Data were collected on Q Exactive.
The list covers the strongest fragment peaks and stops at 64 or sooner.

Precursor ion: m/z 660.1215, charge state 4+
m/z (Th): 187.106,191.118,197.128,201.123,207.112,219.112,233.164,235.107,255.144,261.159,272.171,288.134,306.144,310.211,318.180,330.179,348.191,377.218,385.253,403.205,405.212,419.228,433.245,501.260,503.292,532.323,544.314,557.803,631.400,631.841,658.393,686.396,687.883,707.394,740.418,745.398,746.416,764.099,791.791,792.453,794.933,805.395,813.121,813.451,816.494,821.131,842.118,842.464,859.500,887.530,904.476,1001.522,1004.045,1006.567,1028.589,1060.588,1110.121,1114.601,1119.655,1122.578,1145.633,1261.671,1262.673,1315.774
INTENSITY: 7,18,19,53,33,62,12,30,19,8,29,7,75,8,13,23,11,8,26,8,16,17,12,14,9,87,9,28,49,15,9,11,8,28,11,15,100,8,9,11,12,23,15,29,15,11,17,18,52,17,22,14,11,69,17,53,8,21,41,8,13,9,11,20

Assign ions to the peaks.
y2 +PR 272.171
y3 +L 385.253
y4 +F 532.323
y6 +DV 746.416
y7 +L 859.500
y8 +F 1006.567
y9 +I 1119.655
y11 +PV 1315.774
y11++ 658.393
y17++ 1060.588
y17+++ 707.394
y18++ +V 1110.121
y18+++ 740.418
y19++ +A 1145.633
y19+++ 764.099
y20+++ +F 813.121
y21++++ +S 631.841
b2 +LS 201.123
b3 +F 348.191
b4 +A 419.228
b17++ 1004.045
y2-NH3 255.144
y17-CH4SO++ 1028.589
b3-H2O 330.179
int FA-CO 191.118
int VP 197.128
int SF-CO 207.112
int FA 219.112
int IF-CO 233.164
int SF 235.107
int IF 261.159
int SFA-H2O 288.134
int SFA 306.144
int PVI 310.211
int FAV 318.180
int SFAV 405.212
int PFREM(+15.99)K 805.395
y20+++ 13C 813.451

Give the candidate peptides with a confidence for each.
LSFAVPFREM(+15.99)KPVIFLDVFLPR, 0.99